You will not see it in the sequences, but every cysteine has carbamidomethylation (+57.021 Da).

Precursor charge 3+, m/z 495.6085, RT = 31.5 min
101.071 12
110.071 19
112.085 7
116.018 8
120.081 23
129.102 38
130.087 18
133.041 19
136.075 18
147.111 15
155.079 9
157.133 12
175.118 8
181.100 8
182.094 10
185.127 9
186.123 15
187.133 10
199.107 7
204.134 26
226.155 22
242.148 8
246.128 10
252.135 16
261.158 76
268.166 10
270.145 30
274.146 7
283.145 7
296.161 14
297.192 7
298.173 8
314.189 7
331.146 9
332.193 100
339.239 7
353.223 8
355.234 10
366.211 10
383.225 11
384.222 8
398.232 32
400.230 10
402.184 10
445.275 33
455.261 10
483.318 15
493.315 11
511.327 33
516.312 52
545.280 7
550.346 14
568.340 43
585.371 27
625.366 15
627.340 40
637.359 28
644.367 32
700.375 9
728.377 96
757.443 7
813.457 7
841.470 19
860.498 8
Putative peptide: KPTALGCIQAIAGGK - 0.90
Modified residues: only the fixed ones | Error: -9.7 ppm | Intensity explained: 68% | Bonds covered: 12 of 14 | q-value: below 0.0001 | Precursor neutral mass: 1483.804 Da
Interpreted peaks:
101.071 → imm(Q)
129.102 → y(1)-H2O
130.087 → y(1)-NH3
133.041 → imm(C(cam))
147.111 → y(1)
157.133 → int(AL-CO)
185.127 → int(AL)
186.123 → y(2)-H2O
199.107 → int(PT)
204.134 → y(2)
226.155 → b(2)
242.148 → int(IQ)
252.135 → int(PTA-H2O)
261.158 → y(3)
270.145 → int(PTA)
331.146 → int(LGC)
332.193 → y(4)
384.222 → int(QAIA)
398.232 → b(4)
445.275 → y(5)
493.315 → b(5)-H2O
511.327 → b(5)
516.312 → y(6)
568.340 → b(6)
627.340 → y(7)-NH3
644.367 → y(7)
700.375 → a(7)
728.377 → b(7)
757.443 → y(8)
841.470 → b(8)

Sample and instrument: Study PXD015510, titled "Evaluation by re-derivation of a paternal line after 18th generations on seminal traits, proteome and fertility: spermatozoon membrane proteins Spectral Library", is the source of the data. The sample was prepared from Oryctolagus cuniculus cuniculus. The study asks whether 18 generations of selection for daily growth in a paternal rabbit line changed seminal traits, seminal plasma and sperm proteome, and fertility, comparing two groups re-derived from vitrified embryos. This dataset is the spectral library for spermatozoon membrane proteins, built from a pool of all membrane samples. Sample conditions: strain: paternal line R; material: spermatozoa. Peptides were generated by digestion with trypsin. The mass spectrometer used for acquisition was TripleTOF 5600.